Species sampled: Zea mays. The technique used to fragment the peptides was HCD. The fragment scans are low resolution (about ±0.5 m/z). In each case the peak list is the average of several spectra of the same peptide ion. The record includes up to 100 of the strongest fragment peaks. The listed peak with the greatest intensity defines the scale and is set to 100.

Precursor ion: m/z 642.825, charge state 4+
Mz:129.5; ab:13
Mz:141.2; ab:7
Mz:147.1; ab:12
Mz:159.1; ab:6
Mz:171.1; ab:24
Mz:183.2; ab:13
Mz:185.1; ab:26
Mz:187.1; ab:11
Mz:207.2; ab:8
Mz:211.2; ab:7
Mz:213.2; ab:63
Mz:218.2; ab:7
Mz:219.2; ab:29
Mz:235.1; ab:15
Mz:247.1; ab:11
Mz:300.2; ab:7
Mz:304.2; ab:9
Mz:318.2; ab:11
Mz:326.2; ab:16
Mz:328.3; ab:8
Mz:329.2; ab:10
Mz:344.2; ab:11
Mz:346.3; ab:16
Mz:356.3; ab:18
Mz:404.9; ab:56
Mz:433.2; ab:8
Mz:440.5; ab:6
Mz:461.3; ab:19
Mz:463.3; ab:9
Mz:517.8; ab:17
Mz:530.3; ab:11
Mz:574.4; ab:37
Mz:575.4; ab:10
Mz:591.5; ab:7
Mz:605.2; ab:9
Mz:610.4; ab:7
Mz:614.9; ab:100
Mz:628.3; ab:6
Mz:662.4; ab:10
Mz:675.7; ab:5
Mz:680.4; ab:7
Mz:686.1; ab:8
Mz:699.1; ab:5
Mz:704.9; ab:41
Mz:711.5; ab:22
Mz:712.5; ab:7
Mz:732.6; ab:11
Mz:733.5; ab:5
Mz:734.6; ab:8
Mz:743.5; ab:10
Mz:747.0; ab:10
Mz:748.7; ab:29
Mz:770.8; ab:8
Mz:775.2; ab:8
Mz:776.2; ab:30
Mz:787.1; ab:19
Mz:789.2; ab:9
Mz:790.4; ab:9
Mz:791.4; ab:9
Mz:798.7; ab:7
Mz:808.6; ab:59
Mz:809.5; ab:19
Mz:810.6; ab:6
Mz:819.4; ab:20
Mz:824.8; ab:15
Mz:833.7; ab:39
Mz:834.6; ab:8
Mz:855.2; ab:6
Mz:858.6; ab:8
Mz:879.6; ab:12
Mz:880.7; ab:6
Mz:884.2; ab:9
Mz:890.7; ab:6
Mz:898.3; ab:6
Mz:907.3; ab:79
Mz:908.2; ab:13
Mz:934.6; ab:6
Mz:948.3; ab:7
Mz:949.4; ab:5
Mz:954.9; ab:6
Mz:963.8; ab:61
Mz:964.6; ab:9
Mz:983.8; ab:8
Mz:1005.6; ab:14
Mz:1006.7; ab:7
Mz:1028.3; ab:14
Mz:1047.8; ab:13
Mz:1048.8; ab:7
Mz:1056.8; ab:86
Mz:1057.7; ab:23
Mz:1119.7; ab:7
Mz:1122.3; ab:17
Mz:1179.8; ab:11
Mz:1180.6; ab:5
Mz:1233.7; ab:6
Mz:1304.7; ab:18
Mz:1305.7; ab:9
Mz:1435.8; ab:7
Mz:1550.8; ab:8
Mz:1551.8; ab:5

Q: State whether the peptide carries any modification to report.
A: The answer is no.

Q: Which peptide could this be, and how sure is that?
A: LPDMGELFDSIRDSLAPHLDQAK (prob. 99%)

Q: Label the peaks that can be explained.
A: y1 = 147.1; a2 = 183.2; b2 = 211.2; y2 = 218.2; b3 = 326.2; y3-H2O = 328.3; y3-NH3 = 329.2; y3 = 346.3; y6²⁺ = 356.3; y7²⁺ = 404.9; y8²⁺ = 440.5; y4 = 461.3; y14³⁺ = 517.8; y5 = 574.4; y5 M+1 = 575.4; y16³⁺ = 605.2; y18³⁺ = 686.1; y19³⁺ = 704.9; y6 = 711.5; y6 M+1 = 712.5; y13²⁺ = 732.6; y20³⁺ = 748.7; y14²⁺ = 776.2; y21³⁺ = 787.1; b14²⁺ = 789.2; y7 = 808.6; y7 M+1 = 809.5; y22³⁺ = 819.4; y15²⁺ = 833.7; y8 = 879.6; y8 M+1 = 880.7; y16²⁺ = 907.3; y17²⁺ = 963.8; y18²⁺ = 1028.3; y19-H2O²⁺ = 1047.8; y19²⁺ = 1056.8; y20²⁺ = 1122.3; y21²⁺ = 1179.8; y14 = 1550.8; y14 M+1 = 1551.8

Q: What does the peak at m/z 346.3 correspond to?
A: m/z 346.3 is y3: the last 3 residues (QAK), charge 1+.

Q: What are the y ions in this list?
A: y1, y2, y3, y4, y5, y6, y7, y8, y13, y14, y15, y16, y17, y18, y19, y20, y21 and y22.

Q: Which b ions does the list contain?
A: b2, b3 and b14.